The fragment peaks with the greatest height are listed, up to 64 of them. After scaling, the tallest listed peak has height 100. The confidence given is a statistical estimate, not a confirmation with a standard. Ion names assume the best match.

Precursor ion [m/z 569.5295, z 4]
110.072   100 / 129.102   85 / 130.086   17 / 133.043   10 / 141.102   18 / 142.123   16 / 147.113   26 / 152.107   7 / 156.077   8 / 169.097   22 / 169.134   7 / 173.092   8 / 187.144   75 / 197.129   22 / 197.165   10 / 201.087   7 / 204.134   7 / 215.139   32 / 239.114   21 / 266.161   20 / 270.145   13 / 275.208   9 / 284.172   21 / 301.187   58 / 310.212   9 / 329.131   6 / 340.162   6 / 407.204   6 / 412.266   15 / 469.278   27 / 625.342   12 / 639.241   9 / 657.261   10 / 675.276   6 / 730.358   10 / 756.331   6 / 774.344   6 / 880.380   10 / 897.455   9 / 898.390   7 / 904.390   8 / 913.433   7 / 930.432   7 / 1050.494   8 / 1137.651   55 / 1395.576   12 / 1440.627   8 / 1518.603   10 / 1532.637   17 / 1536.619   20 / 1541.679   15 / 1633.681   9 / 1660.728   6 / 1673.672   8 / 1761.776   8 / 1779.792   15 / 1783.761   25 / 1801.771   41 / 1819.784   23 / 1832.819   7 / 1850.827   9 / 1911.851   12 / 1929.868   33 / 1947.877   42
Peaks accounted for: none made
Suggested sequence: no peptide assigned

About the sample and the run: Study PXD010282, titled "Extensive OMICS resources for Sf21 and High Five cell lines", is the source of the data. Species in the dataset: Spodoptera frugiperda and Trichoplusia ni. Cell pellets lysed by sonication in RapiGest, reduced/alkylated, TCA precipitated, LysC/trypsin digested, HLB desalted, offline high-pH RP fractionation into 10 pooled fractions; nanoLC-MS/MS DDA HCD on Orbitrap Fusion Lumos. The sample: strain: Sf21; material: cells; extract: tryptic peptides, high pH reversed-phase prefractionated; method: MaxQuant Andromeda peak list, HCD FTMS. Protein cleavage by trypsin. Processing: isotope clusters collapsed and converted to charge 1; other peaks left as measured.